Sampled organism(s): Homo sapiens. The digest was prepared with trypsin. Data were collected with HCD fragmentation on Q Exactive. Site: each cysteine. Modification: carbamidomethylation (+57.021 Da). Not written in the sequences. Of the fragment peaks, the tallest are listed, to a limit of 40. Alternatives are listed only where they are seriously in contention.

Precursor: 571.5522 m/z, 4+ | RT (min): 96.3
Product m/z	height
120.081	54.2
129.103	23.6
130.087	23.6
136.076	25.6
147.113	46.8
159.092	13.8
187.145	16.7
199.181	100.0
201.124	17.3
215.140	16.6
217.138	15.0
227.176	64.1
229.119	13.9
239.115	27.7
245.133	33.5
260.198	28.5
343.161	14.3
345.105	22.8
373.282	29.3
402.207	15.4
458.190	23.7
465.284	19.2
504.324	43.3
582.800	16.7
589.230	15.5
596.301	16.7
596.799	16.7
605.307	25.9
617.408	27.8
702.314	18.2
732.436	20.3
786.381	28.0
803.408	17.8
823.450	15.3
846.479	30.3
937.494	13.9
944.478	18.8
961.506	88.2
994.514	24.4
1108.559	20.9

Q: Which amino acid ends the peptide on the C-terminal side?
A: Lysine [K].

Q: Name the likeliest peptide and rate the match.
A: IITHPNFNGNTLDNDIMLIK
How sure: almost certain, 99%
Alternative assignments: none

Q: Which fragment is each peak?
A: 199.181: a2, 961.506: y8, 227.176: b2, 120.081: Imm-F, 147.113: y1, 504.324: y4, 245.133: int. IM, 846.479: y7, 373.282: y3, 260.198: y2, 617.408: y5, 239.115: int. TH, 605.307: b11^2, 994.514: b9, 458.190: int. LDND, 130.087: y1-NH3, 129.103: y1-H2O, 345.105: int. DND, 1108.559: b10, 732.436: y6, 465.284: b4, 944.478: y8-NH3, 201.124: int. LD-CO, 187.145: y3^2, 596.301: b11-H2O^2, 596.799: b11-NH3^2, 215.140: int. IT, 823.450: b7, 217.138: int. IM-CO, 343.161: int. LDN, 229.119: int. LD, 937.494: b8

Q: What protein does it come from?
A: Trypsin (P00761, Sus scrofa), residues 78 to 97.